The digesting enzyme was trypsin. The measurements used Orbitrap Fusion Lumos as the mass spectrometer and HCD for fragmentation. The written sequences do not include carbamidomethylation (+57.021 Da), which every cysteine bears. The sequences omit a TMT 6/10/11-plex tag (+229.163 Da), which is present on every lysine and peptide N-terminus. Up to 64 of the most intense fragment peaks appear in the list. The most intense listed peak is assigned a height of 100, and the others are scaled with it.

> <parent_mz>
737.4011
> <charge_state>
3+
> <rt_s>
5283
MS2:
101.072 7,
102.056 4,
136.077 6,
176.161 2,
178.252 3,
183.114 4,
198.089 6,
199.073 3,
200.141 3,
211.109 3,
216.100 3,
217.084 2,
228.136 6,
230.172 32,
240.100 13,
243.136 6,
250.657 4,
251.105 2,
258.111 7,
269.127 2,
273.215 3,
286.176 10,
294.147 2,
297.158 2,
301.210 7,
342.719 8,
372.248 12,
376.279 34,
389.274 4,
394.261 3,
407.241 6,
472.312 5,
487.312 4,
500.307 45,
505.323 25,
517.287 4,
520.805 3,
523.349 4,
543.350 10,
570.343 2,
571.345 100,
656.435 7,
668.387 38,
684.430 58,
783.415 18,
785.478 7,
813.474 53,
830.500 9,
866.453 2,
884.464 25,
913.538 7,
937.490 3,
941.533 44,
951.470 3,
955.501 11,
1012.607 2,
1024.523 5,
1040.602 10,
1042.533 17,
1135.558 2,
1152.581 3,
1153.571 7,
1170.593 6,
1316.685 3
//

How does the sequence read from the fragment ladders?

Precursor m/z 737.4011, charge 3+, neutral mass 2209.181 Da.

The y ladder begins at 19.018 (water plus a proton) and is read from the C-terminus:
y1 376.279: +357.261 = K(+229.16)
y2 505.323: +129.044 = E
y3 668.387: +163.064 = Y
y4 783.415: +115.028 = D
y5 884.464: +101.049 = T
y6 955.501: +71.037 = A
y7 1042.533: +87.032 = S
y8 1170.593: +128.060 = Q
End of the y ladder to MH+: 1039.60 = a gap (residues unknown)

b series read N-terminus first; origin at a proton (1.007):
b1 301.210: +300.203 = A with the terminal +229.16
b2 372.248: +71.038 = A
b3 500.307: +128.059 = Q
b4 571.345: +71.038 = A
b5 684.430: +113.085 = L/I
b6 813.474: +129.044 = E
b7 941.533: +128.059 = Q
b8 1040.602: +99.069 = V

So the match is AAQALEQVQSATDYEK, and its mass works out to 2209.163 Da. Telling L from I takes more than these masses.

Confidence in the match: near certain
Fragment ions: 571.345 = b4, 684.430 = b5, 813.474 = b6, 500.307 = b3, 941.533 = b7, 668.387 = y3, 376.279 = y1, 230.172 = intact tag, 505.323 = y2, 884.464 = y5, 783.415 = y4, 1042.533 = y7, 240.100 = EQ-H2O internal, 372.248 = b2, 955.501 = y6, 543.350 = a4, 1040.602 = b8, 656.435 = a5, 301.210 = b1, 101.072 = imm. Q, 785.478 = a6, 1153.571 = y8-NH3, 258.111 = EQ internal, 913.538 = a7, 243.136 = LE internal, 198.089 = QS-H2O internal, 228.136 = QV internal, 136.077 = imm. Y, 1170.593 = y8, 1024.523 = y7-H2O, 472.312 = a3, 102.056 = imm. E, 487.312 = y2-H2O, 200.141 = QV-CO internal, 199.073 = TD-H2O internal, 1152.581 = y8-H2O, 273.215 = a1, 216.100 = QS internal, 937.490 = y6-H2O, 866.453 = y5-H2O, 1012.607 = a8, 217.084 = TD internal